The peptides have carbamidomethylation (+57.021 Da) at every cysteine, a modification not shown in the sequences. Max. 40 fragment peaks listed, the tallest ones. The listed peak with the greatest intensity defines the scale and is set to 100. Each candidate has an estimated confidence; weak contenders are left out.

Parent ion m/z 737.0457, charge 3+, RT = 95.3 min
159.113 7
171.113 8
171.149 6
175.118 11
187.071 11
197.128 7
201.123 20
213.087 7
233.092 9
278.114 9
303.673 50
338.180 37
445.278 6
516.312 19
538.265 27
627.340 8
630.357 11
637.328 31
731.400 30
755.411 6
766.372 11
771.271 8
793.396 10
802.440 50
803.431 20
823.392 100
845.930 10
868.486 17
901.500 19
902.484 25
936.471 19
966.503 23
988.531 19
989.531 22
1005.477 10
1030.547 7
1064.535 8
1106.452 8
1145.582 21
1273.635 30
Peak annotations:
175.118 y1+
338.180 y2+
538.265 y4+
637.328 y5+
766.372 y6+
823.392 y7+
936.471 y8+
1064.535 y9+
845.930 y14++
902.484 y15++
966.503 y16++
278.114 b2+
1145.582 b9+
1273.635 b10+
171.113 internal LG
187.071 internal GE
ID: YNQLLRIEDQLGEVAEYR (prob. 0.99)
Modified residues: none | Explained intensity: 50% | Bond coverage: 11 of 17 | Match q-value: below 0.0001 | Protein: Enolase (eno, Q8DTS9) | Position in protein: 405-422 | Observed mass: 2208.115 Da | Order not fixed by the main ion series: Y1-N2, L5-D9, A15-E16

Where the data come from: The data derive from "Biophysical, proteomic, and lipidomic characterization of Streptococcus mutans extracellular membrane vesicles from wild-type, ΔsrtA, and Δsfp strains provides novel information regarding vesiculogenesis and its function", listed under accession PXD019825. Material from Streptococcus mutans serotype C was analysed. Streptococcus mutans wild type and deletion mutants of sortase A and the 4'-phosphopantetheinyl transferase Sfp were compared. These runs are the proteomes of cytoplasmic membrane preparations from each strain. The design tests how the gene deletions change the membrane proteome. Sample details: material: cytoplasmic membrane; medium: Terleckyj defined medium; genotype: wild type. Enzyme: trypsin. The data come from Q Exactive HF.